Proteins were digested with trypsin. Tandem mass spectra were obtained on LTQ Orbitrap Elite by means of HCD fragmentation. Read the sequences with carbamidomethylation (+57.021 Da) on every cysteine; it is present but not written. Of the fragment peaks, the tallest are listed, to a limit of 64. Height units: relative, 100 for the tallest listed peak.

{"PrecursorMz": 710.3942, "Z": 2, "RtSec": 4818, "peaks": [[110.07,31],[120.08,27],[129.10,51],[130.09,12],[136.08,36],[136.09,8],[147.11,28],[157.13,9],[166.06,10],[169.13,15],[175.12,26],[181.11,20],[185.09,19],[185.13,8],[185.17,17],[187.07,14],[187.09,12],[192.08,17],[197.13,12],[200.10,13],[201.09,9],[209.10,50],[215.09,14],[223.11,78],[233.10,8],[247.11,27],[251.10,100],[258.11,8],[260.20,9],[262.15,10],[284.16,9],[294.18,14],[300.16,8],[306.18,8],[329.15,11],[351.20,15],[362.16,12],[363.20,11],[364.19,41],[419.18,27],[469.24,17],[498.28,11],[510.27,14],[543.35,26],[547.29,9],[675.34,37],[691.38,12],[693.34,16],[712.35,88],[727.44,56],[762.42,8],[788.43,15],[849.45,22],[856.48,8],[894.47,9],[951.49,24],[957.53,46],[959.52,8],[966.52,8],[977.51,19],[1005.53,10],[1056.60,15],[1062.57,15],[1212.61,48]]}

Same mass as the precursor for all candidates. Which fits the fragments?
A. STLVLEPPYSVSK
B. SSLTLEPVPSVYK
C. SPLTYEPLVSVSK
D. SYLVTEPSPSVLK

Option: D; peptide: SYLVTEPSPSVLK. The matched b and y ions number 2 for A, 1 for B, 2 for C and 9 for D.

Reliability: 0.99
Peak identities: y1-H2O+ 129.10, y1-NH3+ 130.09, immonium Y 136.08, y1+ 147.11, a2+ 223.11, b2-H2O+ 233.10, b2+ 251.10, y2+ 260.20, int. PSV 284.16, b3+ 364.19, y5+ 543.35, b6-H2O+ 675.34, y7+ 727.44, y8+ 856.48, y9+ 957.53, y10+ 1056.60